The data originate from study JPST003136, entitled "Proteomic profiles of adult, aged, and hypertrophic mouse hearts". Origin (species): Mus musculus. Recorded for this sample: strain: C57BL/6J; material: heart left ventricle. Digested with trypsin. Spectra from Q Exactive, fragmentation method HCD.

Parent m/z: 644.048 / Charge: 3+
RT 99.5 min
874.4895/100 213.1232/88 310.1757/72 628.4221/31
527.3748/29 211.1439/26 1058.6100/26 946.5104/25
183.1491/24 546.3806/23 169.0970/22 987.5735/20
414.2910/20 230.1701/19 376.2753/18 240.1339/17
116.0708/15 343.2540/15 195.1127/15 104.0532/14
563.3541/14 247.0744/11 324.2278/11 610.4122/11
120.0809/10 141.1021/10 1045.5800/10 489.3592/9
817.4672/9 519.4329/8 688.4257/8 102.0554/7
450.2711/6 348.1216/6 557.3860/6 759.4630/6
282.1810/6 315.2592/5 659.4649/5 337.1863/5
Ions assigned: 104.0532 imm M | 116.0708 y1 | 141.1021 int. AP-CO | 169.0970 int. AP | 183.1491 int. PL-CO | 195.1127 y2-H2O | 211.1439 int. PL | 213.1232 y2 | 230.1701 cleaved tag | 240.1339 int. PAA | 247.0744 int. MD | 282.1810 int. LAP | 310.1757 y3 | 315.2592 a1 | 324.2278 int. PLL | 337.1863 int. PAAP | 343.2540 b1 | 348.1216 int. TMD | 414.2910 b2 | 527.3748 b3 | 563.3541 int. PLLPAA | 610.4122 b4-H2O | 628.4221 b4 | 759.4630 b5 | 874.4895 b6 | 987.5735 b7 | 1058.6100 b8
Best hit: (tmt)-IALTMDLAPLLPAAPPP [secure, 99%]
PTMs: a TMT 6/10/11-plex tag on the N-terminus
Theoretical neutral mass: 1929.1212 Da
Explained intensity: 82%
Order taken from the database: P9-A14